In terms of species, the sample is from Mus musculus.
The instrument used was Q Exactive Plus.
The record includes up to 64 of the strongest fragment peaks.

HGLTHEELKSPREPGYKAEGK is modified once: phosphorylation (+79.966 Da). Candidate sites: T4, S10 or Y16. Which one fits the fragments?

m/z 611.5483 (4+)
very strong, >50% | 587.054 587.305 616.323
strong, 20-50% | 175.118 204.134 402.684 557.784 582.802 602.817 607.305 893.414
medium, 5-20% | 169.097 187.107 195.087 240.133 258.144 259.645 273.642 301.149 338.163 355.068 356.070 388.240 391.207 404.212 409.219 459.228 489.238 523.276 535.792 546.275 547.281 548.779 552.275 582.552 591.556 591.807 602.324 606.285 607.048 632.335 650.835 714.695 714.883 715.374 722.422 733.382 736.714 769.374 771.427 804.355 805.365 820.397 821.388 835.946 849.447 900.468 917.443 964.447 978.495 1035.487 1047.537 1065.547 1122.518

The evidence from b5^2+ at 273.642, b6^2+ at 338.163 and b7^2+ at 402.684 fits S10 and not T4. What is seen for b12^3+ at 489.238, y11^2+ at 616.323 and y8 at 849.447 fits S10 and does not fit Y16. Modified at S10: HGLTHEELKS[+79.9663]PREPGYKAEGK.

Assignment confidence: high, 99%
Explained peaks: 616.323 y11^2+, 587.305 parent-H3PO4^4+ M+1, 587.054 parent-H3PO4^4+, 557.784 b10-H3PO4^2+, 204.134 y2, 402.684 b7^2+, 607.305 parent-H2O^4+ M+1, 338.163 b6^2+, 273.642 b5^2+, 607.048 parent-H2O^4+, 547.281 y14^3+, 849.447 y8, 195.087 b2, 917.443 b8, 546.275 b5, 650.835 y12-H3PO4^2+, 715.374 y13-H3PO4^2+ M+1, 835.946 y15-H3PO4^2+, 714.883 y13-H3PO4^2+, 769.374 y20^3+, 900.468 y16-H3PO4^2+, 771.427 y14-H3PO4^2+, 409.219 b4, 404.212 y4, 459.228 b8^2+, 187.107 y2-NH3, 804.355 b7, 258.144 y5-NH3^2+, 523.276 b9^2+, 391.207 b4-H2O, 489.238 b12^3+, 978.495 y9